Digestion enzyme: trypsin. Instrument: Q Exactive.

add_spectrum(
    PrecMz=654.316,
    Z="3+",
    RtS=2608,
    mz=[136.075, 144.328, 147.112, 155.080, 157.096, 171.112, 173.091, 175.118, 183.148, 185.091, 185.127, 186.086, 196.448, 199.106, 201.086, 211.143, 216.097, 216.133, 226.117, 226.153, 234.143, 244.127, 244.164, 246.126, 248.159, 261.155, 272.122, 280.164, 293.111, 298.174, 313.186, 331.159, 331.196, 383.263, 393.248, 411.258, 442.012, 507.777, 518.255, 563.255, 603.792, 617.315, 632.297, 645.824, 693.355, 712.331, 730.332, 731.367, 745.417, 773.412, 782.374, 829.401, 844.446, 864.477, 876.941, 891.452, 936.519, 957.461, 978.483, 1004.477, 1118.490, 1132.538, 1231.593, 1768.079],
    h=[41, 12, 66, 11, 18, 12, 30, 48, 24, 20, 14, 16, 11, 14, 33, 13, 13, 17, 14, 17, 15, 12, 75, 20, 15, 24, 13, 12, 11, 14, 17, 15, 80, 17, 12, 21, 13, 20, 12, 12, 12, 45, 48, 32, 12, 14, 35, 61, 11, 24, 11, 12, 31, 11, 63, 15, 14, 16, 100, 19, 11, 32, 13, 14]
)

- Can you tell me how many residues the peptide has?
  Residues: 18.

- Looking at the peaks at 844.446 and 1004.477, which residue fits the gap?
  Observed 160.031, residue mass 160.031, matched to cysteine (C) with carbamidomethylation.

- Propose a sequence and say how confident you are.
  SKDPSSQVGAC(cam)IVNQENK - 0.99

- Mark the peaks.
  147.112 y1+
199.106 b2-NH3+
216.133 b2+
244.127 y2-NH3+
261.155 y2+
272.122 internal PSS
331.159 b3+
518.255 y4+
632.297 y5+
712.331 b7-H2O+
730.332 b7+
731.367 y6+
829.401 b8+
844.446 y7+
957.461 b10+
1004.477 y8+
1132.538 y10+
1231.593 y11+

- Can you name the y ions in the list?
  y1, y2, y4, y5, y6, y7, y8, y10 and y11.

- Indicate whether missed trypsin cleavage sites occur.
  Cleavage was missed after K2, for a total of 1.